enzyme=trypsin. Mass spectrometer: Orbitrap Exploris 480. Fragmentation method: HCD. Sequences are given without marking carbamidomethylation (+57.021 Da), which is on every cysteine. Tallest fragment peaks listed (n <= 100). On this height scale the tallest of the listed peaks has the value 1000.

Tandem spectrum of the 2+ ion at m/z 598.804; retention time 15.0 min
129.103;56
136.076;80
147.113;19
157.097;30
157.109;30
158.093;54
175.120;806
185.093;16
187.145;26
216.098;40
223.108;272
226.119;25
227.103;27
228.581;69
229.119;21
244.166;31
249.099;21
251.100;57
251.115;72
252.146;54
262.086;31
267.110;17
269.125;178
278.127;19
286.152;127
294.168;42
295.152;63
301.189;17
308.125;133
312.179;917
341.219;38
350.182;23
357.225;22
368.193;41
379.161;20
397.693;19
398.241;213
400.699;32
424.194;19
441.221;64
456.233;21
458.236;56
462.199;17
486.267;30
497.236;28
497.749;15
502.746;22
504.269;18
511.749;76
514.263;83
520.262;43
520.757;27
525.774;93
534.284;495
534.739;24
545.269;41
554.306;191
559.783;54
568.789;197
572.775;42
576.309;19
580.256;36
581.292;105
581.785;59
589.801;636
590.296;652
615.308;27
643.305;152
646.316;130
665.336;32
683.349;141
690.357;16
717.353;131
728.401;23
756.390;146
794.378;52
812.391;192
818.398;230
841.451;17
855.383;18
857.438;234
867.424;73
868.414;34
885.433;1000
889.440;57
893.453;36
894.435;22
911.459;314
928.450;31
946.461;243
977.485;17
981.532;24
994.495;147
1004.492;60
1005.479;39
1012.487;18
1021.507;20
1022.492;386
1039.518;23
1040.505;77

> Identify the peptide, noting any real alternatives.
ERVEELEHR
Probability correct: 0.99

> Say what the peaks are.
y1-H2O (157.109) | y1-NH3 (158.093) | y1 (175.120) | internal VE (229.119) | internal EH-H2O (249.099) | internal EH (267.110) | b2-NH3 (269.125) | b2 (286.152) | y2-H2O (294.168) | y2-NH3 (295.152) | y2 (312.179) | a3 (357.225) | b3-NH3 (368.193) | y6-H2O(2+) (397.693) | y3-NH3 (424.194) | y3 (441.221) | y7(2+) (456.233) | a4 (486.267) | b4-NH3 (497.236) | b8-H2O(2+) (502.746) | b8(2+) (511.749) | b4 (514.263) | y8-NH3(2+) (525.774) | y8(2+) (534.284) | y4 (554.306) | p-H2O(2+) (589.801) | p-NH3(2+) (590.296) | a5 (615.308) | b5 (643.305) | y5-H2O (665.336) | y5 (683.349) | b6 (756.390) | y6-H2O (794.378) | y6 (812.391) | a7 (857.438) | b7-H2O (867.424) | b7-NH3 (868.414) | b7 (885.433) | y7-H2O (893.453) | y7-NH3 (894.435) | y7 (911.459) | a8 (994.495) | b8 (1022.492)

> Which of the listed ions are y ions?
y1, y2, y3, y4, y5, y6, y7 and y8.

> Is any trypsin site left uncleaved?
1 skipped, after R2.